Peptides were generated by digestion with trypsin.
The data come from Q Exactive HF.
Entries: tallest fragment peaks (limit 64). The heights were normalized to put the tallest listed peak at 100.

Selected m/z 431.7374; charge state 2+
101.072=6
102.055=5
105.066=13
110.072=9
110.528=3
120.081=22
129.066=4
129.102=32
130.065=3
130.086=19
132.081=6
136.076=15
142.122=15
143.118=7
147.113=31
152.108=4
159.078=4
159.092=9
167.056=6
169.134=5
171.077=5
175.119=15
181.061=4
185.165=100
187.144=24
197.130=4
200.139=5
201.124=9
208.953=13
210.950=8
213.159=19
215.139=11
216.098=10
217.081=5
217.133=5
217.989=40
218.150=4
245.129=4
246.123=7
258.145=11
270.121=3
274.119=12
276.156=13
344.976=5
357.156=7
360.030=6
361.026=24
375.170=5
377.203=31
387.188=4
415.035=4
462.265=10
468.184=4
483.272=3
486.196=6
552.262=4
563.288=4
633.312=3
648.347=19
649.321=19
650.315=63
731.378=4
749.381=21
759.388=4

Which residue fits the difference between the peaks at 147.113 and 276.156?
Between the peaks lies a gap of 129.043, matching glutamate (E), for which the residue mass is 129.043.

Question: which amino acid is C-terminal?
The residue is lysine (K).

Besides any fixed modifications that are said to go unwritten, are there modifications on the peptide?
No.

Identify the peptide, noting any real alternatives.
IVSWTEK
Reliability: 0.99

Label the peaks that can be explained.
102.055 -> imm(E), 129.102 -> y1-H2O, 130.086 -> y1-NH3, 147.113 -> y1, 159.092 -> imm(W), 185.165 -> a2, 213.159 -> b2, 246.123 -> internal SW-CO, 258.145 -> y2-H2O, 274.119 -> internal SW, 276.156 -> y2, 377.203 -> y3, 563.288 -> y4, 650.315 -> y5, 731.378 -> y6-H2O, 749.381 -> y6

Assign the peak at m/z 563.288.
Assignment for m/z 563.288: y4, i.e. the last 4 residues (WTEK), charge 1+.

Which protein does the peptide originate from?
Mast cell carboxypeptidase A (Cpa3, P15089), residues 125 to 131.

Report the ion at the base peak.
The peak at m/z 185.165 is the ion a2, which here means the first 2 residues (IV), charge 1+, minus CO.